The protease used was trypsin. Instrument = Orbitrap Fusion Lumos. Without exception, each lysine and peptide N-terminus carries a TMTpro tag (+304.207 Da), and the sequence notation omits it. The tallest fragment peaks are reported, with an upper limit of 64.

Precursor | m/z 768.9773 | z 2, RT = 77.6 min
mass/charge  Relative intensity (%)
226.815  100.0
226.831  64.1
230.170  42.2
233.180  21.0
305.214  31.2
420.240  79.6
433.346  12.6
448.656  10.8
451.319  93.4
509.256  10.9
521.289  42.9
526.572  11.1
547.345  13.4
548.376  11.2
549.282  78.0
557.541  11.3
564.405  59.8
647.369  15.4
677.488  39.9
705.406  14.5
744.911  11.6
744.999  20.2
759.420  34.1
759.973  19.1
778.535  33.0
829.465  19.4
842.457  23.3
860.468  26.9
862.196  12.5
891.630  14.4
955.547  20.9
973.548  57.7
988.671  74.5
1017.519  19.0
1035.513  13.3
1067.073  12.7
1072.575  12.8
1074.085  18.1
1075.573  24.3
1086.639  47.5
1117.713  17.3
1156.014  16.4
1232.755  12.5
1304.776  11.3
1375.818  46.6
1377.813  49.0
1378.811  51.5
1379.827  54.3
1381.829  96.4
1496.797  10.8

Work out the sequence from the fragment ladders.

The precursor ion (m/z 768.9773, charge 2+) has a neutral mass of 1535.940 Da.

Start at 19.018 (water plus a proton) and follow the y series from the C-terminus:
y1 451.319: +432.301 = K(+304.21)
y2 564.405: +113.086 = L/I
y3 677.488: +113.083 = L/I
y4 778.535: +101.047 = T
y6 988.671: +210.136 = possibly L/I + P
y7 1117.713: +129.042 = E
Mass difference, last y ion to MH+: 419.23 = D with the terminal +304.21

b series, read from the N-terminus, beginning at a proton (1.007):
b1 420.240: +419.233 = D with the terminal +304.21
b2 549.282: +129.042 = E
b4 759.420: +210.138 = possibly L/I + P
b5 860.468: +101.048 = T
b6 973.548: +113.080 = L/I
b7 1086.639: +113.091 = L/I
The last b ion falls 432.30 short of MH+ minus water, which corresponds to K(+304.21)

Partial sequence: DE[210.138]TLLK. Each L may be isoleucine.

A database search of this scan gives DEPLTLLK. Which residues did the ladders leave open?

Gap 210.138 -> PL (210.137)
The peptide's calculated mass is 1535.942 Da.

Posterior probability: 0.99
Interpreted peaks: 451.319 -> y1+ | 420.240 -> b1+ | 549.282 -> b2+ | 988.671 -> y6+ | 564.405 -> y2+ | 973.548 -> b6+ | 1086.639 -> b7+ | 521.289 -> a2+ | 677.488 -> y3+ | 759.420 -> b4+ | 778.535 -> y4+ | 305.214 -> whole tag | 860.468 -> b5+ | 842.457 -> b5-H2O+ | 955.547 -> b6-H2O+ | 759.973 -> p-H2O++ | 1117.713 -> y7+